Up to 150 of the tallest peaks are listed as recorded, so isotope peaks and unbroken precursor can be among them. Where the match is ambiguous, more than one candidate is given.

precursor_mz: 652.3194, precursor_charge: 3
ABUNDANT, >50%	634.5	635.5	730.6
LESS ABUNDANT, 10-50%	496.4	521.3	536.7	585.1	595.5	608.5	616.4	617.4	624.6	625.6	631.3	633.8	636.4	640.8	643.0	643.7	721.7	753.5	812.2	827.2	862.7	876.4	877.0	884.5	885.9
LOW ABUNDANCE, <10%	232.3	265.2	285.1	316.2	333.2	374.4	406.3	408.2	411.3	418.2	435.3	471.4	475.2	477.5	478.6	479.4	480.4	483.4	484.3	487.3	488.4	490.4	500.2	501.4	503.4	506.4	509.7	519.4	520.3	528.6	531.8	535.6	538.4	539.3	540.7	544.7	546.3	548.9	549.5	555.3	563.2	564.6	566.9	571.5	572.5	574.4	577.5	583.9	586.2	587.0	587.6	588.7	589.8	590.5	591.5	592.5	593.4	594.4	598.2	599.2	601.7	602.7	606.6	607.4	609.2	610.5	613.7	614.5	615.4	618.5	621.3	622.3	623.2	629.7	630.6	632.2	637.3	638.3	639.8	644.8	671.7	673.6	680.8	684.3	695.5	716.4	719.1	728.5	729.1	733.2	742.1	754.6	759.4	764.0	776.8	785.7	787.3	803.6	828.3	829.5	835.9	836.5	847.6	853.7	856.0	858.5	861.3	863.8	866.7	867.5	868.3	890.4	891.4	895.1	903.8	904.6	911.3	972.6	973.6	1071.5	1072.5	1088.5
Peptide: GQVTNMGAVNVMTGVYTGR
Certainty: confident, 99%
Modified residues: none
Chemical formula: C81H135N25O27S2
Share of listed intensity explained: 37%
Bond coverage: 14 of 18
From protein: Phosphoenolpyruvate carboxykinase (ATP) (pckA, Q8A414)
Taxon: Bacteroides thetaiotaomicron
Precursor neutral mass: 1953.936 Da
Fragment annotation: 634.5 -> y12 2+, 730.6 -> b15 2+, 827.2 -> y16-H2O 2+, 862.7 -> b17 2+, 643.7 -> b13-H2O 2+, 496.4 -> y4, 812.2 -> b16 2+, 753.5 -> y7, 536.7 -> b11 2+, 885.9 -> y17 2+, 631.3 -> b6, 884.5 -> y8, 721.7 -> b15-H2O 2+, 595.5 -> y5, 601.7 -> b12 2+, 599.2 -> y11 2+, 479.4 -> y4-NH3, 333.2 -> y3, 858.5 -> b9, 835.9 -> y16 2+, 759.4 -> b8, 754.6 -> y7 isotope, 632.2 -> b6 isotope, 480.4 -> y4-NH3 isotope, 972.6 -> b10, 500.2 -> b5

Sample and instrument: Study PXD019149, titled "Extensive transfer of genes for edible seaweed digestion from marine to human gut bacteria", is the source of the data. Species: Bacteroides thetaiotaomicron. Sample conditions: strain: 3731. Proteolytic enzyme: trypsin. Recorded on LTQ Orbitrap Classic. Low-resolution MS/MS; allow 0.5 m/z on fragment masses.